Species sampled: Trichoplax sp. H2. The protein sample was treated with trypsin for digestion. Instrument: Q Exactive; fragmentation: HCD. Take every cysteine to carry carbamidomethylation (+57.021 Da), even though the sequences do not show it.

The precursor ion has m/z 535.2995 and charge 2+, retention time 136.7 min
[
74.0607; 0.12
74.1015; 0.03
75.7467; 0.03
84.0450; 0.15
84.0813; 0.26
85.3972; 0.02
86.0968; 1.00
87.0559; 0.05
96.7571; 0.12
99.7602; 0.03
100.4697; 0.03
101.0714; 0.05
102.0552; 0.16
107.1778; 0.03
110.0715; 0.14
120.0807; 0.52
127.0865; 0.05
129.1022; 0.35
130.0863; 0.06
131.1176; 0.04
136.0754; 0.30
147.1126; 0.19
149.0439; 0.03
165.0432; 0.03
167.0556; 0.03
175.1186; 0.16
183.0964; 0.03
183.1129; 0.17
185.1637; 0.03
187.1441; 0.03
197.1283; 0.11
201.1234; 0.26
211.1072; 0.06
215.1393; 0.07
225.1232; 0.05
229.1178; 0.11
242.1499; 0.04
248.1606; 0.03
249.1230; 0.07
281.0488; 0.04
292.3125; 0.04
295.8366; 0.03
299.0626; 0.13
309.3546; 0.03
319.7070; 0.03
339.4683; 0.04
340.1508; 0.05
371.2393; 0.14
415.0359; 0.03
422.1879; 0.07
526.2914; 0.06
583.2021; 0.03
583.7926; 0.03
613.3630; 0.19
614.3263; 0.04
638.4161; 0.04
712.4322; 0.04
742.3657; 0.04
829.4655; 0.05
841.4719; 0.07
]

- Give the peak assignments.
  84.0450 (imm. E-H2O), 86.0968 (imm. L/I), 102.0552 (a1+), 175.1186 (y1+), 201.1234 (a2+), 211.1072 (b2-H2O+), 229.1178 (b2+), 340.1508 (b3-H2O+), 371.2393 (y3+), 526.2914 (precursor-H2O++), 613.3630 (y5+), 712.4322 (y6+), 841.4719 (y7+)

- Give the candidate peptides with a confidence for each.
  EVEVIEPVR
Confidence in the match: strong, 95%

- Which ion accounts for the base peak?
  The identity of the m/z 86.0968 peak is imm. L/I: the immonium ion of leucine or isoleucine.

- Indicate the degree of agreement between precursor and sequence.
  With a calculated m/z of 535.2980, the error comes to +2.7 ppm.